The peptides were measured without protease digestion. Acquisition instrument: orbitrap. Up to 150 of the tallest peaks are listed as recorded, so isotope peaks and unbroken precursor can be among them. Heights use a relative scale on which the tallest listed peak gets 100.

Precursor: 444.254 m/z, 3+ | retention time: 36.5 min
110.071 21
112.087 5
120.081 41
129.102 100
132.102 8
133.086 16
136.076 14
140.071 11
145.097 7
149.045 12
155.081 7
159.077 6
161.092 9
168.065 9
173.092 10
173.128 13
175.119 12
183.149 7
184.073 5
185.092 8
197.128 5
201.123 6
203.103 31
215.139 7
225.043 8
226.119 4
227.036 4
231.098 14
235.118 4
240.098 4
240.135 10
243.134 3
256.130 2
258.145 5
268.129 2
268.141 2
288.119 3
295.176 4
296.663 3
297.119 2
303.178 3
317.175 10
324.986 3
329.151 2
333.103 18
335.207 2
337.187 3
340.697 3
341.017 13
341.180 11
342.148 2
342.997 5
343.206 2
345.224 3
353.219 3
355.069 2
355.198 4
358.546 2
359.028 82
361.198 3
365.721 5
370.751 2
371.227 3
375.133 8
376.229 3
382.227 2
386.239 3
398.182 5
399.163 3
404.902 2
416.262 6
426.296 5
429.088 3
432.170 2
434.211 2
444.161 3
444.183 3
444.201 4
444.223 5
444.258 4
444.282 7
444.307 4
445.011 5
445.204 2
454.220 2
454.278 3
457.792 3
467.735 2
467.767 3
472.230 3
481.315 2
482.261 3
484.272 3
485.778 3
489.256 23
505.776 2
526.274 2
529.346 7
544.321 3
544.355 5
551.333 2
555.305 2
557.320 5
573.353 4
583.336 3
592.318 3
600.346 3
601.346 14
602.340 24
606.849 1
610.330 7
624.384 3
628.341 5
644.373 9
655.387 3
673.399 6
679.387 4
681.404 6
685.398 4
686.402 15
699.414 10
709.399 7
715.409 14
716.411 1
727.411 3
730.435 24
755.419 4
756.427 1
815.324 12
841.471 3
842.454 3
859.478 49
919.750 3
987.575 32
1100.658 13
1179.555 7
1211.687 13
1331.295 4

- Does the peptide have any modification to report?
  Negative.

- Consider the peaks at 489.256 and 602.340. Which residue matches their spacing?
  The difference is 113.084, which corresponds to leucine or isoleucine (L/I), residue mass 113.084.

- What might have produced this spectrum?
  TELKEKIQRW
Estimated probability: 99%

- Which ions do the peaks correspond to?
  - 112.09: Imm-R-NH3
- 203.10: a2
- 231.10: b2
- 353.22: internal ELK-H2O
- 361.20: y2
- 365.72: y5(2+)
- 371.23: internal ELK
- 386.24: internal KEK
- 472.23: y3-NH3
- 485.78: b8(2+)
- 489.26: y3
- 602.34: y4
- 730.44: y5
- 841.47: y6-H2O
- 842.45: y6-NH3
- 859.48: y6
- 987.58: y7
- 1100.66: y8
- 1211.69: y9-H2O

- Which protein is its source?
  Ubiquitin conjugation factor E4 A (UBE4A, Q14139), residues 1045 to 1054.